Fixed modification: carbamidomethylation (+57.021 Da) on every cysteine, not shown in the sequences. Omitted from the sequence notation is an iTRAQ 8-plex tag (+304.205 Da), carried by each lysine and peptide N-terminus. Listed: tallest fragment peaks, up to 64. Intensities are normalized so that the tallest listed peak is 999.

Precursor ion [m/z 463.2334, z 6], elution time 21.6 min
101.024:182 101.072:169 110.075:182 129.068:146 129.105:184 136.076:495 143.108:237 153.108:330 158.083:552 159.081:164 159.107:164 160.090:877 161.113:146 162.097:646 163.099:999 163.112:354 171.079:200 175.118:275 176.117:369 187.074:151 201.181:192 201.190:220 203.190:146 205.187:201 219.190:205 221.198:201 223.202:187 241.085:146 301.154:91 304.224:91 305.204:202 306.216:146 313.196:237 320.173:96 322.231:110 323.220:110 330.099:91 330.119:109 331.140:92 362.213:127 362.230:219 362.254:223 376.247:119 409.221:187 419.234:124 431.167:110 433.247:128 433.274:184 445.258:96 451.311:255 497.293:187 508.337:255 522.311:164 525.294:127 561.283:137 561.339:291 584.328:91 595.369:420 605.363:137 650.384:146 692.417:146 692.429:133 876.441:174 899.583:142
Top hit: QQEGEASSQDMTAQVTSPSGK
Match probability: 0.90
Mods: only the fixed ones | Chemical formula: C99[13C]14H188N32[15N]2O44S | Monoisotopic mass: 2773.3650 Da | Error: -3.0 ppm | Matched intensity: 13% | Bonds covered: 7 of 20 | Taxon: Felis catus | Order not shown by the fragments: E3-E5, A6-S17
Fragment matches: y3 at 595.37; b2 at 561.34; y1 at 451.31; y2 at 508.34; b1 at 433.27; b5 at 876.44; immonium Q at 101.07; y4 at 692.43

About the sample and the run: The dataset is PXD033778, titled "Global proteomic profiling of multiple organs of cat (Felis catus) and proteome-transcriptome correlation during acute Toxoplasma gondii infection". Sample from Felis catus. The sample: time: 7 days post-infection. Digest: trypsin. Spectra were acquired on TripleTOF 5600.